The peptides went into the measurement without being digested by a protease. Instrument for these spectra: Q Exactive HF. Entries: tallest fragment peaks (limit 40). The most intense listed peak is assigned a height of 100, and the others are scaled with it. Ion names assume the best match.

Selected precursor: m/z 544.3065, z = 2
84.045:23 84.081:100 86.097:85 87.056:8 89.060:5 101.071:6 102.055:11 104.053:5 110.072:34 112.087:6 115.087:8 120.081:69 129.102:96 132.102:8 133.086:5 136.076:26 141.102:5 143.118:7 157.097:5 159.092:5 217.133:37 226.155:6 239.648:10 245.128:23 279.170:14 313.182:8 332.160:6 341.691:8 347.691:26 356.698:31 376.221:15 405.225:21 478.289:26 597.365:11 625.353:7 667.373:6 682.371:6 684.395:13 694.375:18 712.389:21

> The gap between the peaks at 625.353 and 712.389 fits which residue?
The interval measures 87.036 and matches serine (S), residue mass 87.032.

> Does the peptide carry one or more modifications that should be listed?
Modifications to report: none.

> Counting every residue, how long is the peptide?
9 amino acid residues.

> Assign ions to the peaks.
mz,ion
132.10,y1
279.17,y2
376.22,y3
478.29,b4
239.65,b4++
625.35,b5
313.18,b5++
712.39,b6
356.70,b6++
405.23,b7++
694.38,b6-H2O
347.69,b6-H2O++
597.37,a5
684.40,a6
217.13,internal PF-CO
245.13,internal PF
332.16,internal FSP
86.10,imm. L/I
110.07,imm. H
112.09,imm. R-NH3
120.08,imm. F

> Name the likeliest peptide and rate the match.
RLAHFSPFL
ID confidence: 98%

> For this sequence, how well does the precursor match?
+0.9 ppm, based on a calculated m/z of 544.3060.